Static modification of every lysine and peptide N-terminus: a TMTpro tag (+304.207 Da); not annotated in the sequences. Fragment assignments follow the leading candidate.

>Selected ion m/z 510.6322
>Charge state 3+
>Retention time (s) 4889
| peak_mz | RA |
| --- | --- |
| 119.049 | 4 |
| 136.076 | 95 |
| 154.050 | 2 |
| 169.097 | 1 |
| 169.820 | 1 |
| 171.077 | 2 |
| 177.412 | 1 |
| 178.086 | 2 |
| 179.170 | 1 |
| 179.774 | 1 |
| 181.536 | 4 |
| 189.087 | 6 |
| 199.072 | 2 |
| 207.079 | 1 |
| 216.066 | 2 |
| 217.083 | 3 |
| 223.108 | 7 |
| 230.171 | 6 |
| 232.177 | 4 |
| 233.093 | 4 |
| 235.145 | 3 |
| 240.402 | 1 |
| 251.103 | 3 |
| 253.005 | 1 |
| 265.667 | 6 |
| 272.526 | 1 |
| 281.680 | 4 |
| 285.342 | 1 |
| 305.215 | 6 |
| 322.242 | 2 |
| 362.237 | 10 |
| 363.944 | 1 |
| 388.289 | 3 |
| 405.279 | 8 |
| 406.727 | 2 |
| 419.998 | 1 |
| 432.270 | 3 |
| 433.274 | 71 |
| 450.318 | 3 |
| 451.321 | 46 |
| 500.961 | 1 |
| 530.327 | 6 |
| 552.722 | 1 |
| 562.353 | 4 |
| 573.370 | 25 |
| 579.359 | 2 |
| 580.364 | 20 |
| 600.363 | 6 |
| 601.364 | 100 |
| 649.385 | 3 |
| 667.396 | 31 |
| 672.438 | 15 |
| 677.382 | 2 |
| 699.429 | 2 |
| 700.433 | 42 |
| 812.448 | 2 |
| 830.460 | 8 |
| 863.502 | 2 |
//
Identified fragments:
451.321: y1 +K
580.364: y2 +E
667.396: y3 +S
830.460: y4 +Y
362.237: b1 +G
433.274: b2 +A
530.327: b3 +P
601.364: b4 +A
700.433: b5 +V
863.502: b6 +Y
562.353: y2-H2O
281.680: y2-H2O^2+
649.385: y3-H2O
812.448: y4-H2O
406.727: y4-H2O^2+
405.279: a2
573.370: a4
672.438: a5
169.097: AP internal
189.087: SE-CO internal
199.072: SE-H2O internal
217.083: SE internal
223.108: YS-CO internal
233.093: YS-H2O internal
251.103: YS internal
136.076: imm(Y)
305.215: intact tag
Potential peptides:
1) GAPAVYSEK | 0.99
Modifications: only the fixed ones
Chemical formula: C57[13C]14H114N12[15N]4O20
Calculated mass: 1528.8746 Da
Error: +0.1 ppm
Share of listed intensity explained: 88%
Cleavages seen: 8 of 8
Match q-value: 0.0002
Taxon: Mus musculus

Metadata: The sample comes from Mus musculus. Sample details: strain: Ts65Dn x B6C3F1 offspring; material: cerebral cortex synaptic fraction; extract: Triton-insoluble synaptic fraction. The digest was prepared with trypsin. Measured on Orbitrap Fusion.